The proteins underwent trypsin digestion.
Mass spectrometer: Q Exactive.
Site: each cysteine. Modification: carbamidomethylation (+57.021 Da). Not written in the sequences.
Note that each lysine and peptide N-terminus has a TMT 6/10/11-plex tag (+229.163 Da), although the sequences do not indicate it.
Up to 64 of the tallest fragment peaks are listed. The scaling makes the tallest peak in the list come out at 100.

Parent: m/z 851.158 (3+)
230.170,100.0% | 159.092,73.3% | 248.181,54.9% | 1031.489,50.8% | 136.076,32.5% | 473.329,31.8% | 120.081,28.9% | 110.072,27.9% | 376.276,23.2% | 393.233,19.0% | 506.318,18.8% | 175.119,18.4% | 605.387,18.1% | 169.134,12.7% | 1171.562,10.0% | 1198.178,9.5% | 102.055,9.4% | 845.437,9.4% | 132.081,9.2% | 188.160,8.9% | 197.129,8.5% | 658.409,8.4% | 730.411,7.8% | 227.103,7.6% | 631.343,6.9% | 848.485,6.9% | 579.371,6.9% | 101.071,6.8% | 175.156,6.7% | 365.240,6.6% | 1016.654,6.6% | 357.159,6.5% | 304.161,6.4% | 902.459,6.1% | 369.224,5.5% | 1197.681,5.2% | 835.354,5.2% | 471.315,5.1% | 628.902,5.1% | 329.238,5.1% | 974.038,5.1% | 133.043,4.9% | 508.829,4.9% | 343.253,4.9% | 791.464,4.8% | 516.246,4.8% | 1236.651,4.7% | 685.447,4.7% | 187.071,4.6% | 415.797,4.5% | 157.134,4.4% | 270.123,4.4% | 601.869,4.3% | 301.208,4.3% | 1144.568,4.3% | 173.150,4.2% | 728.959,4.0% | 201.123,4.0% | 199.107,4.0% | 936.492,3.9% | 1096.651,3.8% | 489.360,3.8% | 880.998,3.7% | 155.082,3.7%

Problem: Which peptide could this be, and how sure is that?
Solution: YLVWGVSSDLWGEKPK [confident, 99%]

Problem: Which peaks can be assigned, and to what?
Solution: E immonium 102.055 | Y immonium 136.076 | W immonium 159.092 | cleaved tag 230.170 | a1 365.240 | y1 376.276 | b1 393.233 | y3++ 415.797 | y4-H2O++ 471.315 | y2 473.329 | b2 506.318 | y5++ 508.829 | y6++ 601.869 | b3 605.387 | y7++ 658.409 | internal WGEK 730.411 | b4 791.464 | b5 848.485 | y12++ 880.998 | y13++ 974.038 | y5 1016.654 | b9 1236.651